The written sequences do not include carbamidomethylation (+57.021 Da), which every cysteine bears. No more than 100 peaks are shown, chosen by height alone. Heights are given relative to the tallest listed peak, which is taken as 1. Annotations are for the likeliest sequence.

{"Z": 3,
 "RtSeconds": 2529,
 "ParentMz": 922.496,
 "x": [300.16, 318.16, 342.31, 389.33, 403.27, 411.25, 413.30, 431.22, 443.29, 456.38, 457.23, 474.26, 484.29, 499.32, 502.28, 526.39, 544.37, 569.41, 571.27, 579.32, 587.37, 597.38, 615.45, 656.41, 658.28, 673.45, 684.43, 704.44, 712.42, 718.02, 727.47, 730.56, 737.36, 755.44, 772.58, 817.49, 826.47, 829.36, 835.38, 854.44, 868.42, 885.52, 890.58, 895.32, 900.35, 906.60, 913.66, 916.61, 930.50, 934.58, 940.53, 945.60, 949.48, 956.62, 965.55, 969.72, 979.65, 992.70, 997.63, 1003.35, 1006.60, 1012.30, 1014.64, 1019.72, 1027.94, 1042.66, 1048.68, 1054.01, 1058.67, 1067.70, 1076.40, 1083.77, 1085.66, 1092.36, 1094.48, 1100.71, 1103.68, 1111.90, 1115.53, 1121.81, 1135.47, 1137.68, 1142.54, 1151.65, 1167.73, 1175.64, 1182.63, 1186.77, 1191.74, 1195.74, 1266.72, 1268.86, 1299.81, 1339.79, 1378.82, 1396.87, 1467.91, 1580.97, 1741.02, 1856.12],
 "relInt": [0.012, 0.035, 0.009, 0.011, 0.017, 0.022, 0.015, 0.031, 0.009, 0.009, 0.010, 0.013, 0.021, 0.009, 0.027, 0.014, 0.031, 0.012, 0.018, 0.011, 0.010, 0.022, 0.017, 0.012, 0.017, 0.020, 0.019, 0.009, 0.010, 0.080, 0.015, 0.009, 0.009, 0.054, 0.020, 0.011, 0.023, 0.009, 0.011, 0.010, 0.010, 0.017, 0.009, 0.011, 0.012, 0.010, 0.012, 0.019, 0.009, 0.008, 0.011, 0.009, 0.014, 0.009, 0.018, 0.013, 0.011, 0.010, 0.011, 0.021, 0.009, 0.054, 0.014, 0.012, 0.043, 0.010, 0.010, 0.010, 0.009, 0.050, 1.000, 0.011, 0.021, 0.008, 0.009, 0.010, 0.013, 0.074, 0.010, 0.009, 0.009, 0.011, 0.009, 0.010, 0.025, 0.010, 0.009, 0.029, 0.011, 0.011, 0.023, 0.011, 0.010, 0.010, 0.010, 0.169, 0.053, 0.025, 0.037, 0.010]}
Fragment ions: 673.45 (y6); 1085.66 (y10); 1186.77 (y11 +T); 1396.87 (y13 +PI); 1467.91 (y14 +A); 1580.97 (y15 +L); 1741.02 (y16 +C); 1027.94 (y19++ +PTD); 1076.40 (y20++ +P); 718.02 (y20+++); 318.16 (b3 +TTD); 431.22 (b4 +I); 755.44 (y7-NH3); 597.38 (b6-H2O)
First choice: TTDILAPPTDCLAPITAELVEAGLRK [near certain]
Monoisotopic mass: 2764.4681 Da
Explained intensity: 57%
Measured neutral mass: 2764.466 Da
Order not shown by the fragments: T1-D3, L5-A6, P8-D10, P14-I15, A17-V20, E21-K26

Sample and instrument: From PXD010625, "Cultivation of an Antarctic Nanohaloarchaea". Sample details: run type: fraction series; organism: Candidatus Nanohaloarchaeum antarcticus with Halorubrum lacusprofundi (enrichment co-culture); material: cells (whole cell protein extract); extract: SDS-PAGE gel slice, in-gel trypsin digest; fraction: gel slice 52-95 kDa. Digestion: trypsin. Data acquired on Orbitrap Fusion Lumos. MS2 resolution: low (0.5 m/z tolerance).